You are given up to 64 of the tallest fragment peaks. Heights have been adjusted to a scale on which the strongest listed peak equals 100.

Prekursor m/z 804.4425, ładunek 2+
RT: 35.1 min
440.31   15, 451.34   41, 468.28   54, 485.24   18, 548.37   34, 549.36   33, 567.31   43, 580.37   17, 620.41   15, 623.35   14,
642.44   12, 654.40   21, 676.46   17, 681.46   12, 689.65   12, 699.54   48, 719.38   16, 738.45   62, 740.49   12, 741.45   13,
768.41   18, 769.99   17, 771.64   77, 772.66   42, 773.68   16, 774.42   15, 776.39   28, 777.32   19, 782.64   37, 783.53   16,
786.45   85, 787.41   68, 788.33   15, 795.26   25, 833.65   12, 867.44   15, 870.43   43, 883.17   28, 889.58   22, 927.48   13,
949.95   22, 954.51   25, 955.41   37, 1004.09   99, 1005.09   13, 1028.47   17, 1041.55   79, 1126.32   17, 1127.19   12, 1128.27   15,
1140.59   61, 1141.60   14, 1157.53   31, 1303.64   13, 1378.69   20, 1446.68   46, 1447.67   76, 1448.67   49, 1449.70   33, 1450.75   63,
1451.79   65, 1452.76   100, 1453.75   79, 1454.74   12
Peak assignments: 451.34 [y1 +K[TMTpro]]; 580.37 [y2 +E]; 681.46 [y3 +T]; 738.45 [y4 +G]; 867.44 [y5 +E]; 954.51 [y6 +S]; 1041.55 [y7 +S]; 1140.59 [y8 +V]; 468.28 [b1 +[TMTpro]-Y]; 567.31 [b2 +V]; 654.40 [b3 +S]; 741.45 [b4 +S]; 870.43 [b5 +E]; 927.48 [b6 +G]; 1028.47 [b7 +T]; 1157.53 [b8 +E]; 440.31 [a1]; 795.26 [prec-H2O++]; 1141.60 [y8 13C]
Proposed peptides:
* [TMTpro]-YVSSEGTEK[TMTpro] - 99%
PTMs: a TMTpro tag on the N-terminus and a TMTpro tag on K9
Molecular formula: C58[13C]14H116N12[15N]4O24
Monoisotopic mass: 1606.8699 Da
Intensity explained: 28%
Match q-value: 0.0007
Protein match: Ankyrin-2 (ANK2, Q01484)
Organism: Homo sapiens
Neutral mass: 1606.870 Da

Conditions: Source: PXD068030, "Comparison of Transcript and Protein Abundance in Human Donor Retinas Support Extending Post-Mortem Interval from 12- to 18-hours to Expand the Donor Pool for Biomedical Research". Sample species: Homo sapiens. The sample: material: retina (macular punch inferior to fovea); mixed in multiplex: post-mortem interval 12 h and 18 h, 7 donors; fraction: high pH fraction 22% acetonitrile. The peptides come from proteins digested with trypsin. The instrument in this experiment was Orbitrap Eclipse; ions were fragmented by CID. Fragments were measured at unit resolution, so match them within 0.5 m/z.